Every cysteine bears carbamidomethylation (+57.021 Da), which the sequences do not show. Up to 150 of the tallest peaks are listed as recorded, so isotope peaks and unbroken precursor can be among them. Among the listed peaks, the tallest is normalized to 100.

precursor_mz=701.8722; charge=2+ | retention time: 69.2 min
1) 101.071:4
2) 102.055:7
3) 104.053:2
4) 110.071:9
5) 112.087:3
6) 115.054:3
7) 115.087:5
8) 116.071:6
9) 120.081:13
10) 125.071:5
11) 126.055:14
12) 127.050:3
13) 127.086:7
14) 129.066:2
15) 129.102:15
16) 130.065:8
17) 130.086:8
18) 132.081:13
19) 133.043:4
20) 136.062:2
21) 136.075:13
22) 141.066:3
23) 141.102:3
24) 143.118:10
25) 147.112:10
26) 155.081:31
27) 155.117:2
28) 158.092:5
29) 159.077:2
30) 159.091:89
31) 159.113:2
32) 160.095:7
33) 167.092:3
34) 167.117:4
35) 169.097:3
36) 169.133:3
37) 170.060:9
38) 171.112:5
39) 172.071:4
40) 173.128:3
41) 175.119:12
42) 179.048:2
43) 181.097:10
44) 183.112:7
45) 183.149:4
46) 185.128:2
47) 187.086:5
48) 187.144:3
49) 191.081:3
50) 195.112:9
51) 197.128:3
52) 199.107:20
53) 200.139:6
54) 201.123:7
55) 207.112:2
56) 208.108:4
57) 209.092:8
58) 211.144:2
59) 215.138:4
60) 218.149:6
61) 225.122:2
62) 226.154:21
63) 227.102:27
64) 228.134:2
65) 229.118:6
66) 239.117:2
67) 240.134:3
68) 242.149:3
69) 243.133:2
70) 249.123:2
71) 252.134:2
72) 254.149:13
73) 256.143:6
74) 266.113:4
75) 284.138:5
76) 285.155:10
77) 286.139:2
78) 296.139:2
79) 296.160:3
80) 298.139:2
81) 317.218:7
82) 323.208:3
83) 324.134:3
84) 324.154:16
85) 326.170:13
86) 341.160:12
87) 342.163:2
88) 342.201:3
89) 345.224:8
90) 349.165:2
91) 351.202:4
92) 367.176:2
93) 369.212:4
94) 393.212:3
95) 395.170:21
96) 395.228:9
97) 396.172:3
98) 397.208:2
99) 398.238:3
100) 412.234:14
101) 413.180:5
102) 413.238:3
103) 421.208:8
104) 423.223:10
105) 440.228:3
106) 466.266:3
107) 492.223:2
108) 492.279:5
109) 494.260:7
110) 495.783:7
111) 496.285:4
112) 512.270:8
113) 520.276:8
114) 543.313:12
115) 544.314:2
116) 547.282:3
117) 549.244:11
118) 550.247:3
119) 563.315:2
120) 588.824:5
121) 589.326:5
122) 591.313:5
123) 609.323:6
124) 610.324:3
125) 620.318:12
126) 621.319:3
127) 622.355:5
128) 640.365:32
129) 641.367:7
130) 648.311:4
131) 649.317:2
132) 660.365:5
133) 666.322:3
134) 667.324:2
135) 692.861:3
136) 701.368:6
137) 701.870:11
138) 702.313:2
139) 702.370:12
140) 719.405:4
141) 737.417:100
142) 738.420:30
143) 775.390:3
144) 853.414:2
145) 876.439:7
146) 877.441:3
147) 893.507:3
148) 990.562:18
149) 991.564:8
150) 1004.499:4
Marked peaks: 102.055 is a1, 127.086 is int(PG-CO), 129.102 is y1-H2O, 130.086 is y1-NH3, 143.118 is int(VA-CO), 147.112 is y1, 155.081 is int(PG), 159.091 is imm W, 160.095 is imm W M+1, 167.117 is int(PP-CO), 169.133 is int(VP-CO), 171.112 is int(VA), 195.112 is int(PP), 197.128 is int(VP), 199.107 is a2, 200.139 is y2-H2O, 201.123 is y2-NH3, 209.092 is b2-H2O, 218.149 is y2, 227.102 is b2, 229.118 is int(EV), 254.149 is int(PGV), 256.143 is int(PW-CO), 284.138 is int(PW), 317.218 is y3, 324.154 is int(PPE), 326.170 is int(PEV), 341.160 is int(WPG), 342.163 is int(WPG) M+1, 351.202 is int(PGVP), 369.212 is y7^2, 395.170 is b3-H2O, 396.172 is b3-H2O M+1, 397.208 is int(PEVA), 413.180 is b3, 421.208 is int(PPPE), 423.223 is int(PPEV), 440.228 is int(WPGV), 492.223 is b4-H2O, 494.260 is int(PPEVA), 495.783 is y10^2, 496.285 is y10^2 M+1, 520.276 is int(PPPEV), 543.313 is y5, 544.314 is y5 M+1, 549.244 is b5-H2O, 550.247 is b5-H2O M+1, 588.824 is y11^2, 589.326 is y11^2 M+1, 591.313 is int(PPPEVA), 622.355 is y6-H2O, 640.365 is y6, 641.367 is y6 M+1, 648.311 is b6-H2O, 649.317 is b6-H2O M+1, 666.322 is b6, 667.324 is b6 M+1, 692.861 is p-H2O^2, 701.870 is p^2, 702.370 is p^2 M+1, 719.405 is y7-H2O, 737.417 is y7, 738.420 is y7 M+1, 893.507 is y9, 990.562 is y10, 991.564 is y10 M+1
Possible peptides:
* EPWPGVPPPEVAK (high)
Formula: C67H99N15O18
Calculated monoisotopic mass: 1401.7293 Da
Intensity explained: 65%
Bonds covered: 9 of 12
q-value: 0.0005
Residues the ladder does not order: E1-P2, G5-V6, P9-E10

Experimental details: Sample species: Brugia malayi. The sample: material: microfilariae; time: microfilariae; treatment: PNGase F deglycosylation in 18O water; extract: total tryptic peptides (no enrichment). Digestion was done with trypsin. The mass spectrometer used was Q Exactive, with HCD as the fragmentation method.